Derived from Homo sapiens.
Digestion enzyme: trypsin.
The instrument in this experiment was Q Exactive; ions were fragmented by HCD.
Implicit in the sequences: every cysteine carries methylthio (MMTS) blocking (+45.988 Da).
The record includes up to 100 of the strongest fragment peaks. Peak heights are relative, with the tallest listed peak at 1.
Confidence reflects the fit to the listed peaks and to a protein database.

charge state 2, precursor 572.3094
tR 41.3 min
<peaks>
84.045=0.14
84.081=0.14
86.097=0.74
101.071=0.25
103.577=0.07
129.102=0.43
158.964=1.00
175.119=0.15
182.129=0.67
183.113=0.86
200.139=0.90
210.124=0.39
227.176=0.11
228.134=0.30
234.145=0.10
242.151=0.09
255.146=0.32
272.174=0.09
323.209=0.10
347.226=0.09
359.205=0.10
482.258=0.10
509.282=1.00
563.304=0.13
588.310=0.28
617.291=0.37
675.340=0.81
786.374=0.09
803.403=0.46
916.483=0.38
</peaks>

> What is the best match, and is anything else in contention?
QVLQSTQSPR
Match probability: 99%

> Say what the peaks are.
* 84.045 = immonium Q-NH3
* 86.097 = immonium L/I
* 101.071 = a1
* 175.119 = y1
* 200.139 = a2
* 210.124 = b2-H2O
* 228.134 = b2
* 242.151 = int. LQ
* 255.146 = y2-NH3
* 272.174 = y2
* 323.209 = b3-H2O
* 359.205 = y3
* 563.304 = precursor-H2O²⁺
* 588.310 = y5
* 675.340 = y6
* 786.374 = y7-NH3
* 803.403 = y7
* 916.483 = y8

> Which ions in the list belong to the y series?
y1, y2, y3, y5, y6, y7 and y8.